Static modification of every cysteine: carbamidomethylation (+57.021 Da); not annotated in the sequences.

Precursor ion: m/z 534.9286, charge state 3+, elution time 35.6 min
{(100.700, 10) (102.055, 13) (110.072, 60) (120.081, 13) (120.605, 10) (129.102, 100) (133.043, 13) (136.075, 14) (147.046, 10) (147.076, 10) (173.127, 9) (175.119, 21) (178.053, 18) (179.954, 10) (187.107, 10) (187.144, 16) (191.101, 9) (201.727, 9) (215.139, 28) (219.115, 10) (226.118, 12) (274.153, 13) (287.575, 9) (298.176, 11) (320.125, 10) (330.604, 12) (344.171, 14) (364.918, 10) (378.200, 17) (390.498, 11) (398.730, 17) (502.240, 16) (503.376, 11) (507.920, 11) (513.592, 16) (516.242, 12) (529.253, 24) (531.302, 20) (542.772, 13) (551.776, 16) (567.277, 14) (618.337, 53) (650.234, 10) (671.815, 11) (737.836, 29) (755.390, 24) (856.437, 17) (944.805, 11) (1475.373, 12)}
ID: KNEEVM(ox)THSGLWR
Posterior probability: 99%
Chemical formula: C68H107N21O22S
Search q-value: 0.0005
Order not fixed by the main ion series: N2-E4, G10-W12
Assigned peaks:
{(100.700, 10) [none] (102.055, 13) [E immonium] (110.072, 60) [H immonium] (120.081, 13) [none] (120.605, 10) [none] (129.102, 100) [none] (133.043, 13) [none] (136.075, 14) [none] (147.046, 10) [none] (147.076, 10) [none] (173.127, 9) [none] (175.119, 21) [y1] (178.053, 18) [none] (179.954, 10) [none] (187.107, 10) [none] (187.144, 16) [none] (191.101, 9) [none] (201.727, 9) [none] (215.139, 28) [none] (219.115, 10) [none] (226.118, 12) [b2-NH3] (274.153, 13) [none] (287.575, 9) [none] (298.176, 11) [none] (320.125, 10) [none] (330.604, 12) [none] (344.171, 14) [y2-NH3] (364.918, 10) [none] (378.200, 17) [y6++] (390.498, 11) [none] (398.730, 17) [none] (502.240, 16) [y8++] (503.376, 11) [none] (507.920, 11) [none] (513.592, 16) [p-CH4SO+++] (516.242, 12) [none] (529.253, 24) [p-NH3+++] (531.302, 20) [y4] (542.772, 13) [y9-H2O++] (551.776, 16) [y9++] (567.277, 14) [none] (618.337, 53) [y5] (650.234, 10) [none] (671.815, 11) [y11-H2O++] (737.836, 29) [y12++] (755.390, 24) [y6] (856.437, 17) [y7] (944.805, 11) [none] (1475.373, 12) [none]}

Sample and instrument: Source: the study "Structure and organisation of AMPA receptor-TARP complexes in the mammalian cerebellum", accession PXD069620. The sample originates from Sus scrofa domesticus. Native AMPA receptor complexes were purified from pig cerebellar synaptosomes with a GluA4-selective nanobody and analysed by label-free semi-quantitative proteomics to define core subunit and auxiliary subunit (TARP) composition. Triplicate purifications compared digitonin solubilisation, solubilisation with LMNG, and digitonin solubilisation after immunodepletion of GluA2. Conditions of this sample: material: cerebellar synaptosome AMPA receptor complexes; treatment: GluA4 nanobody (Nb74) pull-down. Proteins were subjected to digestion with trypsin. Instrument: Q Exactive Plus, HCD.